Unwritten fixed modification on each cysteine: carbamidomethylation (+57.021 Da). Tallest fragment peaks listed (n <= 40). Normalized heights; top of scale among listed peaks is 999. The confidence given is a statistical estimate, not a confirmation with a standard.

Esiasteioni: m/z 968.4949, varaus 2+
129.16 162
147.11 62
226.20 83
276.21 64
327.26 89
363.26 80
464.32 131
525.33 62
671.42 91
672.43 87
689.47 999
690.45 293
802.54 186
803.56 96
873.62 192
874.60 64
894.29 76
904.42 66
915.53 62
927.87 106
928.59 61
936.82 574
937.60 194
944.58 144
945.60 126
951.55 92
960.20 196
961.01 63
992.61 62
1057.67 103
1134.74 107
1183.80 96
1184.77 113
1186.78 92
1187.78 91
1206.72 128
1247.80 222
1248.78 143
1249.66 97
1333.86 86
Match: KVM[Oxidation]NNFELAALPQTSEK
Match confidence: high, 99%
Monoisotopic mass: 1934.9772 Da; Mass error: -1.0 ppm; Matched intensity: 59%; Bond coverage: 12 of 16; Residues whose order the peaks leave open: V2-N5, P12-Q13
Annotated peaks: 689.47 [y6]; 690.45 [y6 isotope]; 1247.80 [b11]; 873.62 [y8]; 802.54 [y7]; 129.16 [y1-18]; 944.58 [y9]; 1248.78 [b11 isotope]; 464.32 [y4]; 1134.74 [b10]; 1057.67 [y10]; 803.56 [y7 isotope]; 1186.78 [y11]; 671.42 [y6-18]; 1333.86 [y12]; 363.26 [y3]; 904.42 [y16^2+]; 874.60 [y8 isotope]; 276.21 [y2]; 147.11 [y1]; 992.61 [b8]

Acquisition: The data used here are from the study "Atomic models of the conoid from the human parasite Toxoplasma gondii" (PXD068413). Derived from Toxoplasma gondii. For digestion, trypsin was used. Run on Orbitrap Eclipse. The fragment scans are low resolution (about ±0.5 m/z).